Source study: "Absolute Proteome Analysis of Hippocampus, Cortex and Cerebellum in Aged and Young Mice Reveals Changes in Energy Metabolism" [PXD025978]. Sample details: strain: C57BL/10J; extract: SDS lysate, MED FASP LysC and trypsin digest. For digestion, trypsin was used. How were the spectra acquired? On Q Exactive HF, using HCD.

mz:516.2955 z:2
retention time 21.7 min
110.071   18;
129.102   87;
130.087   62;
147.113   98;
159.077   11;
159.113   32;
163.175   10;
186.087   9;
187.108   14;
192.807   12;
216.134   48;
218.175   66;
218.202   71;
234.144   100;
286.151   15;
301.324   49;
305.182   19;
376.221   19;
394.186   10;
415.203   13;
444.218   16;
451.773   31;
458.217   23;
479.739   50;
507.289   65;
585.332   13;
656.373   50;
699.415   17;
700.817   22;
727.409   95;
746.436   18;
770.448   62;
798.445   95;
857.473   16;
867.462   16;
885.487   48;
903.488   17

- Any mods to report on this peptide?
  The answer is no.

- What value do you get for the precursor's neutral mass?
  Computed: 1030.576 Da. Method: (m/z − 1.00728) × 2.

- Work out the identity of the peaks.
  y1 at 147.113 | y2 at 234.144 | y3 at 305.182 | y4 at 376.221 | y8 at 746.436 | y9 2+ at 451.773 | b2 at 286.151 | b5 at 585.332 | b6 at 656.373 | b7 at 727.409 | b8 at 798.445 | b9 at 885.487 | y1-H2O at 129.102 | y1-NH3 at 130.087 | y2-H2O at 216.134 | b9-H2O at 867.462 | a7 at 699.415 | a8 at 770.448 | p-H2O 2+ at 507.289 | int(AS) at 159.077 | int(SV-CO) at 159.113 | int(SV) at 187.108

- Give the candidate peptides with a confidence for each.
  1. ERISVAAASK (99%)

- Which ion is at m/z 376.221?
  m/z 376.221 represents y4, namely the last 4 residues (AASK), charge 1+.

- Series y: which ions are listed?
  y1, y2, y3, y4, y8 and y9.

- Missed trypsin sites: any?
  n = 1; after R2.